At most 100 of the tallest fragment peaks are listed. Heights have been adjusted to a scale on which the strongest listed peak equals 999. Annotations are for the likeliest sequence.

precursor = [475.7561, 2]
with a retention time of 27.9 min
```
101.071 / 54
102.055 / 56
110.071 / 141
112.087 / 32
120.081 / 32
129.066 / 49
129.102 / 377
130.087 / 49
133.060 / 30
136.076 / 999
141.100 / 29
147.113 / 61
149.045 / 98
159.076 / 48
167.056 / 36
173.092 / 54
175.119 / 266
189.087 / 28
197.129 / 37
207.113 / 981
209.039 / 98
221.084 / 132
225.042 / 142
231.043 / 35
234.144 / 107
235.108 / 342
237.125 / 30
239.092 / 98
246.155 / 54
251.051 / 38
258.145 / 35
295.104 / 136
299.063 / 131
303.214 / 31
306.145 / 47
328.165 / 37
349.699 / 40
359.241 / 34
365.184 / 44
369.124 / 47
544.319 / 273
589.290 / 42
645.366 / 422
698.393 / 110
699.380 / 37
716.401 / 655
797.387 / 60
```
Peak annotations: 136.076 Imm-Y; 207.113 a2; 716.401 y7; 645.366 y6; 235.108 b2; 544.319 y5; 175.119 y1; 698.393 y7-H2O; 101.071 Imm-Q; 173.092 internal AT; 246.155 y2; 159.076 internal TG; 306.145 b3; 349.699 y7-H2O^2; 699.380 y7-NH3; 359.241 y3; 112.087 Imm-R-NH3
Likeliest peptide: AYATGQIAR
Confidence: near certain
Formula: C41H67N13O13
Monoisotopic mass: 949.4981 Da
Precursor mass error: -0.5 ppm
Backbone bonds with an ion: 6 of 8
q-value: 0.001

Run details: Enzyme used for proteolysis: trypsin. The instrument was Q Exactive HF, and the fragmentation method was HCD.